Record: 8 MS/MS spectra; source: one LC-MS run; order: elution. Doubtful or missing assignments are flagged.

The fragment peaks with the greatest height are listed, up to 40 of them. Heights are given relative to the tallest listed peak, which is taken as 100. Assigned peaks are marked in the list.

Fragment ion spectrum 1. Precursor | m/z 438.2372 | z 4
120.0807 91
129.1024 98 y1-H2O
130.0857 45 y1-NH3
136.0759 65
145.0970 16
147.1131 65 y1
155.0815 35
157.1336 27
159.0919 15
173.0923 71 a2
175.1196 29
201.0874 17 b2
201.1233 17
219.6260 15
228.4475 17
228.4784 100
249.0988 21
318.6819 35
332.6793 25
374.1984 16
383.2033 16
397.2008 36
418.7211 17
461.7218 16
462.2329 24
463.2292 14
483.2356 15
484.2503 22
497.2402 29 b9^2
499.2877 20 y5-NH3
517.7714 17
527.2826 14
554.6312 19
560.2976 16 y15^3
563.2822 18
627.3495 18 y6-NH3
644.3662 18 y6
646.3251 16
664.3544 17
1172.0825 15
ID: AEAERLGHELQQAGLK (0.90)
Mods: none
Bond coverage: 5 of 15
Precursor neutral mass: 1748.920 Da

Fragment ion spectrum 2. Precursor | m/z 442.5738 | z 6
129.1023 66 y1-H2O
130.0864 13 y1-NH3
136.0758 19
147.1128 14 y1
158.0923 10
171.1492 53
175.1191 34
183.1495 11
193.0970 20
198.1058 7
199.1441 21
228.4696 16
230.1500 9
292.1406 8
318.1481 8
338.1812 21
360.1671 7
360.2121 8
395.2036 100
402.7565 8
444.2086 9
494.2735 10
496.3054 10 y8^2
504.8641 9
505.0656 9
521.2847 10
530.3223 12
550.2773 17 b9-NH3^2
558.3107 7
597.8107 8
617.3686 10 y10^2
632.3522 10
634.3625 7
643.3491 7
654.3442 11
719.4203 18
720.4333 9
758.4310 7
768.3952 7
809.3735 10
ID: LQEREHSVHDSVELHLRVPLEK (0.60)
Precursor neutral mass: 2649.399 Da
Further peaks fit a co-eluting peptide: VVTKPGHIINPIKAEDVGYR, charge 5, m/z 442.05; its peaks: y1 175.1191, b2 199.1441, y2 338.1812, y3 395.2036, y4 494.2735, b7 719.4203, y7 809.3735

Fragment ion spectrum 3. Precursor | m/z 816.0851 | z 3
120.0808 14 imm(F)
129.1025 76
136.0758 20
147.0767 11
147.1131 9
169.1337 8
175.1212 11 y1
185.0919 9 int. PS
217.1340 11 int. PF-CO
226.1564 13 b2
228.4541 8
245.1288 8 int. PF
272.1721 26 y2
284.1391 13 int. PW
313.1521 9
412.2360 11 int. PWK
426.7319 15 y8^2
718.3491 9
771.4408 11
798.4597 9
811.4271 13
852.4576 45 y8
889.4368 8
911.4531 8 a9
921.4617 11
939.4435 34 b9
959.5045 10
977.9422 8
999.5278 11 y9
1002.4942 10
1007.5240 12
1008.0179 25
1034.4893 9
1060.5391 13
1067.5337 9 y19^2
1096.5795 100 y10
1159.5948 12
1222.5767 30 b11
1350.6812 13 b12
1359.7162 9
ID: KPSPSESPEPWKPFPAVSPEPR (0.90)
Mods: none
Bond coverage: 9 of 21
Precursor neutral mass: 2445.233 Da

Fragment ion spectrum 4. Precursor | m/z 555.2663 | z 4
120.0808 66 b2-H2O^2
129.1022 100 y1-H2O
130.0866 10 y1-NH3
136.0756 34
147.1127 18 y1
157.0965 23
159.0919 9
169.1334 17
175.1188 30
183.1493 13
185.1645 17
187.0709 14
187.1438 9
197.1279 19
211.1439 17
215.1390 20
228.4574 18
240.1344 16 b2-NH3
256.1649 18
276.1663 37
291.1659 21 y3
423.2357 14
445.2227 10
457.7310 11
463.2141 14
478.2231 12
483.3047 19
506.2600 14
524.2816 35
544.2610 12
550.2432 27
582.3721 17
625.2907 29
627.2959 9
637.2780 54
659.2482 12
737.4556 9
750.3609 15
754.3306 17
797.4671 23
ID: KQIQESEHM[+15.9949]KVENSENGSK (0.60)
Precursor neutral mass: 2217.036 Da

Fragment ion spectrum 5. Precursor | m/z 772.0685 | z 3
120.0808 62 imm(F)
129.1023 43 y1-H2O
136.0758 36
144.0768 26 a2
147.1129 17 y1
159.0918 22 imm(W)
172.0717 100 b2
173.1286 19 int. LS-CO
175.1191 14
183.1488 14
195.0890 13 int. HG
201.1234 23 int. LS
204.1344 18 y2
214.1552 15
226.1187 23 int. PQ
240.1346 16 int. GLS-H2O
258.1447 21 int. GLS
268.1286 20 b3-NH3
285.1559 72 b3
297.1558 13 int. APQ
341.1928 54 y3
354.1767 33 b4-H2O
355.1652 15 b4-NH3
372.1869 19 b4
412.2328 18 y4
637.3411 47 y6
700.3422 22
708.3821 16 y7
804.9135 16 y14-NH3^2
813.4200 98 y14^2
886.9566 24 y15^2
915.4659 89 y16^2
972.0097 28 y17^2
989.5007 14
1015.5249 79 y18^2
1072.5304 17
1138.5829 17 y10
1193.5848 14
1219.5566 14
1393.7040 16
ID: NGLSLGFPFSRPFWAPQAHGK (0.99)
Mods: none
Bond coverage: 13 of 20
Precursor neutral mass: 2313.184 Da

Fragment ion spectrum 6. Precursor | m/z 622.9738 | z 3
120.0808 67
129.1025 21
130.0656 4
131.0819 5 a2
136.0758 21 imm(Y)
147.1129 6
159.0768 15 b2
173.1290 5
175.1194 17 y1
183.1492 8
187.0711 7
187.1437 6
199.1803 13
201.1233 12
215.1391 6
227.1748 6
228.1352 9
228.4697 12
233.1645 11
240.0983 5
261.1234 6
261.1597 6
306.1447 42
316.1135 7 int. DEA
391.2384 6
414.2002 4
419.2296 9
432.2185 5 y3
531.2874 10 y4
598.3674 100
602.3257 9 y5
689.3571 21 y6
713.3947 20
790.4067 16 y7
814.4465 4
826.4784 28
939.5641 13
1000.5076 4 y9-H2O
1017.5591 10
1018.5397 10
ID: ASIDEAYVDLTSAVQER (0.90)
Mods: none
Bond coverage: 7 of 16
Precursor neutral mass: 1865.900 Da

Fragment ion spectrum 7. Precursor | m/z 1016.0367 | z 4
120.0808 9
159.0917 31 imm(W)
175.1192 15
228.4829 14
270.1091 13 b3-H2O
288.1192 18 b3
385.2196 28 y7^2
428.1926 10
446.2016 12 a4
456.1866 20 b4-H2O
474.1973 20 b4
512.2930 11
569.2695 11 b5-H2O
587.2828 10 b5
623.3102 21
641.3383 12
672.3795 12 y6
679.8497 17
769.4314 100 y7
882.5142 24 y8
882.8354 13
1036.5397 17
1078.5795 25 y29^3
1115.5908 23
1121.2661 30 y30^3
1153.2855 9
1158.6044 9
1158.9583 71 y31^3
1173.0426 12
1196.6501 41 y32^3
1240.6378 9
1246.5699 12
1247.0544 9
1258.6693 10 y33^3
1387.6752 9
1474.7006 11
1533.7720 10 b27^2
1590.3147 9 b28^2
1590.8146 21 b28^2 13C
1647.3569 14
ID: ESAWILQQEDTDRPSISSNRPWGLVSLLLPSAPNRK (0.90)
Mods: none
Bond coverage: 9 of 35
Precursor neutral mass: 4060.118 Da

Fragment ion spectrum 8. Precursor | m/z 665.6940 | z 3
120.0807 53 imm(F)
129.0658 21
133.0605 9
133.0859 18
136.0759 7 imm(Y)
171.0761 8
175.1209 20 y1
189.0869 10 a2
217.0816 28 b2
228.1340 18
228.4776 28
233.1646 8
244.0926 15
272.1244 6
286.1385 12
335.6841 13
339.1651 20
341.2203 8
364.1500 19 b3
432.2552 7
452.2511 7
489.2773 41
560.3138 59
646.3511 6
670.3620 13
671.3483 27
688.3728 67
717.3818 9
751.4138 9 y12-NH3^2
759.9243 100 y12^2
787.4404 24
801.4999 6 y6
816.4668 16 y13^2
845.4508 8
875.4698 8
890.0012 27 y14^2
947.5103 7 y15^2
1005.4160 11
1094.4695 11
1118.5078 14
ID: TDFIPYRDSVLTWLLR (0.90)
Mods: none
Bond coverage: 6 of 15
Precursor neutral mass: 1994.060 Da

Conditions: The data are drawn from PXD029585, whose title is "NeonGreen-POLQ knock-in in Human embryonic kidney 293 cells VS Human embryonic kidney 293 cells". The sample analysed here came from Homo sapiens. Pull-down of endogenously NeonGreen-tagged DNA polymerase theta (Polθ) from nuclear extracts of HEK-293T knock-in cells to identify its binding partners, compared with the same beads incubated in extracts of untagged parental HEK cells. The study addresses how Polθ repairs DNA double-strand breaks in mitosis and interacts with homologous recombination proteins; three independent experiments were analysed. Sample conditions: strain: HEK-293T; material: nuclear extract; extract: mNeonGreen-Trap immunoprecipitation. Protease used: trypsin. The instrument was Orbitrap Exploris 480, and the fragmentation method was HCD.